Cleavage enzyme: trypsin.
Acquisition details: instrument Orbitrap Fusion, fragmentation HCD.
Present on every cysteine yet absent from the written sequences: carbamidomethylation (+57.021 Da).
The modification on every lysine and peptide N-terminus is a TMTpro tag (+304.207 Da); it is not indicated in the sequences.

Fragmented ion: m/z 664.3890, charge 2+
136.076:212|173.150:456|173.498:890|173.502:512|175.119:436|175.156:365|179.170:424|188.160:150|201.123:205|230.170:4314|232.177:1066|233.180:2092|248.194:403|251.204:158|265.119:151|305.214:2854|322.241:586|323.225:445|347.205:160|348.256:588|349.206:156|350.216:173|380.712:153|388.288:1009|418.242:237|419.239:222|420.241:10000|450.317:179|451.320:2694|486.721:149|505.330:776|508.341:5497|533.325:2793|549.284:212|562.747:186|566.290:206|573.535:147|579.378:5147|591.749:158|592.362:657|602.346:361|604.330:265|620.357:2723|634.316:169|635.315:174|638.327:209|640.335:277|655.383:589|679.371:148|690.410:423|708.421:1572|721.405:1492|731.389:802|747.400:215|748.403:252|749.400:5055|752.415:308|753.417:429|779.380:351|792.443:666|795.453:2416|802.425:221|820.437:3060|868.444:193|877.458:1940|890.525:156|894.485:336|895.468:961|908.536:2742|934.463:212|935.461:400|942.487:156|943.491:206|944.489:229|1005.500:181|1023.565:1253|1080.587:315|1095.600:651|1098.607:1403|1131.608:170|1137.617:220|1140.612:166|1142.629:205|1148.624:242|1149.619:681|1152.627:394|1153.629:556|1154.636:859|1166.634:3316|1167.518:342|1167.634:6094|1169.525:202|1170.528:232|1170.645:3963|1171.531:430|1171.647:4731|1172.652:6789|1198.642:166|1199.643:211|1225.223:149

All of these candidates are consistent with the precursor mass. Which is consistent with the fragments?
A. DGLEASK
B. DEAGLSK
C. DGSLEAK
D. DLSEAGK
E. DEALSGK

Choose D, DLSEAGK.

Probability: 0.99
Peak annotations: {"420.241": "b(1)", "508.341": "y(2)", "579.378": "y(3)", "749.400": "b(4)", "820.437": "b(5)", "305.214": "cleaved tag", "533.325": "b(2)", "908.536": "y(6)", "620.357": "b(3)", "451.320": "y(1)", "795.453": "y(5)", "877.458": "b(6)", "708.421": "y(4)", "721.405": "a(4)", "731.389": "b(4)-H2O", "505.330": "a(2)", "792.443": "a(5)", "592.362": "a(3)", "655.383": "p-H2O^2+", "690.410": "y(4)-H2O", "602.346": "b(3)-H2O", "802.425": "b(5)-H2O", "201.123": "internal-LS", "890.525": "y(6)-H2O"}